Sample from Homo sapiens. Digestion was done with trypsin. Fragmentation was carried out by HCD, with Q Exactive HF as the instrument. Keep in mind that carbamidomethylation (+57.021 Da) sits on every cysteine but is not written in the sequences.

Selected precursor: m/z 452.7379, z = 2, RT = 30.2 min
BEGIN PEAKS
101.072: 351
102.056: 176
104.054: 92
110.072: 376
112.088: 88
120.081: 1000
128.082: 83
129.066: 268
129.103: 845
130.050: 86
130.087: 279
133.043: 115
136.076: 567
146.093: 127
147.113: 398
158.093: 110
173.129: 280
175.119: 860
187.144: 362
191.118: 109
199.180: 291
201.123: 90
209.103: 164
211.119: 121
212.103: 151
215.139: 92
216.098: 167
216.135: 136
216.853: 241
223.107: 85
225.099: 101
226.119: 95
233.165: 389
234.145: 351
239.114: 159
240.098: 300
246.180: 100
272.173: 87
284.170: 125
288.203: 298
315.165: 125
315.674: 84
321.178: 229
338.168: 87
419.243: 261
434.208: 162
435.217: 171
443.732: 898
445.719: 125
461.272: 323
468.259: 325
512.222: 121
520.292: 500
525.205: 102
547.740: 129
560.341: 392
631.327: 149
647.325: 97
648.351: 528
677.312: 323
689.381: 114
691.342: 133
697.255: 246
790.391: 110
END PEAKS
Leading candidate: QQQTMLR (high)
Formula: C36H65N13O12S | Calculated mass: 903.4596 Da | Backbone bonds with an ion: 5 of 6 | From protein: Phosphofurin acidic cluster sorting protein 1 (PACS1, Q6VY07) | Protein's organism: Homo sapiens | Neutral mass: 903.461 Da | Order not fixed by the main ion series: none
Matched peaks: 101.072 -> a_1; 104.054 -> immonium M; 112.088 -> immonium R-17; 158.093 -> y_1-17; 175.119 -> y_1; 239.114 -> b_2-18; 240.098 -> b_2-17; 288.203 -> y_2; 315.674 -> y_5-18^2; 419.243 -> y_3; 443.732 -> precursor-18^2; 520.292 -> y_4; 631.327 -> y_5-17; 648.351 -> y_5